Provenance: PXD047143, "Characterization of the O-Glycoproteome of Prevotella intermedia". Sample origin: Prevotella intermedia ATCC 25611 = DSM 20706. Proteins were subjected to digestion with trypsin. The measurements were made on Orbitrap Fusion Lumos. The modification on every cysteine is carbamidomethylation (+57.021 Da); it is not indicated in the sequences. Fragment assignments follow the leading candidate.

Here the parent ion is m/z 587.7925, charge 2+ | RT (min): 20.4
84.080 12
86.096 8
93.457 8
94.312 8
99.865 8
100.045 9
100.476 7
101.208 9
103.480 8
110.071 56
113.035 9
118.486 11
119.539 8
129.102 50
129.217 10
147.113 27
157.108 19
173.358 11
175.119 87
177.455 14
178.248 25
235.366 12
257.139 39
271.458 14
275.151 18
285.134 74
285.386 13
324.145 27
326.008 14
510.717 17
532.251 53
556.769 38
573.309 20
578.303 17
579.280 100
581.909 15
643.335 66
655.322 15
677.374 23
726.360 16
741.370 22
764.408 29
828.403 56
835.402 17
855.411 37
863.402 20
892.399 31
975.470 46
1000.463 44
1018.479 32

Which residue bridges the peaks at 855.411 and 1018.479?
Here the gap is 163.068, a match for tyrosine (Y) with its residue mass of 163.063.

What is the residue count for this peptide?
Peptide length = 9 residues.

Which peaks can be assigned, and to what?
immonium H (110.071), y1-H2O (157.108), y1 (175.119), b4 (532.251), p-NH3++ (579.280), y5 (643.335), y7 (855.411), b7 (863.402), b8 (1000.463), y8 (1018.479)

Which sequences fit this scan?
RYPDTMVHR
ID confidence: very strong
Not ruled out: none close

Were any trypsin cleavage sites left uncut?
Total missed: 1 (after R1).